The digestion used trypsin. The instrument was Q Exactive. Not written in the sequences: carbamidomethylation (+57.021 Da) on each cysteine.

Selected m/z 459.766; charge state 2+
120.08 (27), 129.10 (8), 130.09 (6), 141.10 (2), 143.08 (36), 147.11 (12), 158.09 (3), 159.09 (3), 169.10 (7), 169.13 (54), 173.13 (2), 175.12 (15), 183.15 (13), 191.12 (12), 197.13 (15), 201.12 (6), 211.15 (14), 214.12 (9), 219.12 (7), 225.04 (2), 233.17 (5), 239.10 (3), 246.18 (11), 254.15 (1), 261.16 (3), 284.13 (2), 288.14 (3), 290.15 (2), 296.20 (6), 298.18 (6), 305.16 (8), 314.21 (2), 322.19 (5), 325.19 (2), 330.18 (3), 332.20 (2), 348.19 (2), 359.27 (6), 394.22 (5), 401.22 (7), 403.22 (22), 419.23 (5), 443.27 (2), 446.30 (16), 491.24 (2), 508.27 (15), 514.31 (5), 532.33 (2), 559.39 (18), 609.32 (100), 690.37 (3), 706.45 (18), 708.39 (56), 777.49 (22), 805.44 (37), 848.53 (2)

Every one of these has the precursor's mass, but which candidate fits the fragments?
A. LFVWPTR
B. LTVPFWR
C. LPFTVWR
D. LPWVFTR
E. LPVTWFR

Choice E, LPVTWFR. Ion types: b and y; matched: 4 for A, 5 for B, 5 for C, 5 for D and 9 for E.

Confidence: confident
Peak identities:
  609.32 y4
  708.39 y5
  169.13 int(PV-CO)
  805.44 y6
  120.08 immonium F
  403.22 y6++
  197.13 int(PV)
  175.12 y1
  508.27 y3
  211.15 b2
  183.15 a2
  305.16 y4++
  298.18 int(PVT)
  201.12 int(VT)
  394.22 y6-H2O++
  322.19 y2
  690.37 y5-H2O
  288.14 int(TW)
  158.09 y1-NH3
  159.09 immonium W
  173.13 int(VT-CO)
  491.24 y3-NH3